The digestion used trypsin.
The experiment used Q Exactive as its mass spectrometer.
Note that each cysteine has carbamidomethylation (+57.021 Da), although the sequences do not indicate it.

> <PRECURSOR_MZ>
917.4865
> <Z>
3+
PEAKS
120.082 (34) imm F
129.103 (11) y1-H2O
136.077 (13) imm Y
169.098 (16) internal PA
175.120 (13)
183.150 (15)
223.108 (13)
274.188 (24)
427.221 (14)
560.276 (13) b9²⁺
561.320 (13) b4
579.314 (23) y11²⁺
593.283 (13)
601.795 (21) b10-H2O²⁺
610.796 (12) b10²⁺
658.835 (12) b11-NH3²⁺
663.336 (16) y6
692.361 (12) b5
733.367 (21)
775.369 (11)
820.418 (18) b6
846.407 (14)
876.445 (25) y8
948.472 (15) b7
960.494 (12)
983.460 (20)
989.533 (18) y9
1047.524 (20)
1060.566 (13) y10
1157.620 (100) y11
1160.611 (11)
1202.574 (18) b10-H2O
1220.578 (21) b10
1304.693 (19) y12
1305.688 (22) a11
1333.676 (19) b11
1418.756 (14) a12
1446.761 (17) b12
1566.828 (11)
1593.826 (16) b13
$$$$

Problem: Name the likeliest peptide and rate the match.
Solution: RLYQMQQNGTLLFPAINVNDSVTK
Estimated probability: 0.99

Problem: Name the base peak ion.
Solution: The signal at m/z 1157.620 is annotated y11: the last 11 residues (PAINVNDSVTK), charge 1+.

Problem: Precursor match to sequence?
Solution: The theoretical m/z is 917.4813, which gives an error of +5.6 ppm.

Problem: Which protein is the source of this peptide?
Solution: Adenosylhomocysteinase 1 (SAHH1, O23255), residues 212 to 235 (shared; other genes: 2).